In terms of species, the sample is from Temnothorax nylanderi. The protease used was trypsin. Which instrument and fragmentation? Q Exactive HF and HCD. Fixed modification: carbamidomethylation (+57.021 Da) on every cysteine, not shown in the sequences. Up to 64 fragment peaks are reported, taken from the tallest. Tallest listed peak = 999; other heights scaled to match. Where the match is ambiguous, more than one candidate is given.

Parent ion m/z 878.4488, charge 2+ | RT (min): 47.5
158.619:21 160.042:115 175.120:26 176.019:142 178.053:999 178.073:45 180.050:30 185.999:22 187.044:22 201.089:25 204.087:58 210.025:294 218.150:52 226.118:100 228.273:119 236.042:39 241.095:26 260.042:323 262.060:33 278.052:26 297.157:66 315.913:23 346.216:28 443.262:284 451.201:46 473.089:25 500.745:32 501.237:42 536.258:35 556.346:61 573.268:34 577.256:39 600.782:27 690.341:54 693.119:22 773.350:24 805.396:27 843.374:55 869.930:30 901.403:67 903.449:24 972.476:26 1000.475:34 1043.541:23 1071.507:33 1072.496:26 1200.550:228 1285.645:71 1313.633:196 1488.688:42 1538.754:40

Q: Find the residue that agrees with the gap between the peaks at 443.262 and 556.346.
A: Gap 113.084: leucine or isoleucine (L/I), residue mass 113.084.

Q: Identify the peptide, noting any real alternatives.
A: RDTAEAEQVAELPQAK
Posterior probability: 0.99

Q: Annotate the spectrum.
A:
- y2, 218.150
- internal PQA, 297.157
- y4, 443.262
- b8^2+, 451.201
- b9^2+, 500.745
- b10^2+, 536.258
- y5, 556.346
- b5, 573.268
- b11^2+, 600.782
- b7, 773.350
- b15^2+, 805.396
- p-17^2+, 869.930
- b8, 901.403
- a9, 972.476
- b9, 1000.475
- b10, 1071.507
- b11, 1200.550
- a12, 1285.645
- b12, 1313.633
- b14, 1538.754